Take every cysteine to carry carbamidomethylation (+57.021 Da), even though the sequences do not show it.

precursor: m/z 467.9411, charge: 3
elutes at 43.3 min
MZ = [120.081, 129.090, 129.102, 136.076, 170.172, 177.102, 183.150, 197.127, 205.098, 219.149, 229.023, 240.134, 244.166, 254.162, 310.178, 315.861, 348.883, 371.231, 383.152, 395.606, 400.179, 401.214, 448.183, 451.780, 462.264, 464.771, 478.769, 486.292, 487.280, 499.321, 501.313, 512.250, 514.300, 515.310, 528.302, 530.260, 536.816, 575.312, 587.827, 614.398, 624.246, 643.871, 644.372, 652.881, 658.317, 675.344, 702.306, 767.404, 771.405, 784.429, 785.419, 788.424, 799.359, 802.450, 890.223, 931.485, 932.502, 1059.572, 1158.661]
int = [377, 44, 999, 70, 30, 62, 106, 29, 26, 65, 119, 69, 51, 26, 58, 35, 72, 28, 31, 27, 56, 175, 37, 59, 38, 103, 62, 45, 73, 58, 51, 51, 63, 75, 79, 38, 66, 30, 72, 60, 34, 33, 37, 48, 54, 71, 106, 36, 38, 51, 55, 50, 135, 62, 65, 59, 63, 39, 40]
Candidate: KVFGNEIKLEKP 0.99
PTMs: none; Monoisotopic mass: 1400.8028 Da; Bonds covered: 8 of 11; Measured neutral mass: 1400.801 Da
Peak assignments: imm. F at 120.081, y2 at 244.166, EIK internal at 371.231, FGNE internal at 448.183, p-NH3³⁺ at 462.264, y4 at 486.292, KLEK internal at 499.321, y9²⁺ at 514.300, b9²⁺ at 515.310, b5-H2O at 528.302, y10²⁺ at 587.827, y5 at 614.398, b11²⁺ at 643.871, b11²⁺ M+1 at 644.372, b6-NH3 at 658.317, b6 at 675.344, b7-NH3 at 771.405, b7 at 788.424, b10 at 1158.661

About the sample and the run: Species sampled: Homo sapiens. The enzyme used for digestion was Lys-N. Spectra were acquired by HCD fragmentation; the instrument was Orbitrap Eclipse.